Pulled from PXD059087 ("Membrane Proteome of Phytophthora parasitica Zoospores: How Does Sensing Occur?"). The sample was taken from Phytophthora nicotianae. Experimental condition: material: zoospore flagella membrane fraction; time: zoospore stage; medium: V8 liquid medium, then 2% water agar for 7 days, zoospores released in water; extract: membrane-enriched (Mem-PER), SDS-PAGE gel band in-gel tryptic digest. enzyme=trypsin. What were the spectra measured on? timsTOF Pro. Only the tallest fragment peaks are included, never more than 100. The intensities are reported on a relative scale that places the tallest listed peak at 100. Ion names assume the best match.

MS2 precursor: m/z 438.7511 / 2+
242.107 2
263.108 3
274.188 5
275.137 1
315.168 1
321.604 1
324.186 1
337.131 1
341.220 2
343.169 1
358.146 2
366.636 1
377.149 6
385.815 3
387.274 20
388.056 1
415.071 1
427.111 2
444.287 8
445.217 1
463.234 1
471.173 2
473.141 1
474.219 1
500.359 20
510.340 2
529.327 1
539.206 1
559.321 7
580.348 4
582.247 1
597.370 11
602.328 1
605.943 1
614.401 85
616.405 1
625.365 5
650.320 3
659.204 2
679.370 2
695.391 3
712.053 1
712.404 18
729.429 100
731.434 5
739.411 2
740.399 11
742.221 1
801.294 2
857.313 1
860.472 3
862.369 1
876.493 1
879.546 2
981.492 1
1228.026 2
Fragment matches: 274.188 -> y2, 387.274 -> y3, 500.359 -> y4, 614.401 -> y5, 729.429 -> y6, 377.149 -> b3, 597.370 -> y5-NH3, 712.404 -> y6-NH3, 876.493 -> precursor, 341.220 -> internal NIL
Candidate peptides:
1. FDNILVR: confident
Modified residues: none
Chemical formula: C40H65N11O11
Calculated mass: 875.4865 Da
Bond coverage: 5 of 6
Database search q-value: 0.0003
Measured neutral mass: 875.488 Da
Residues the ladder does not order: V6-R7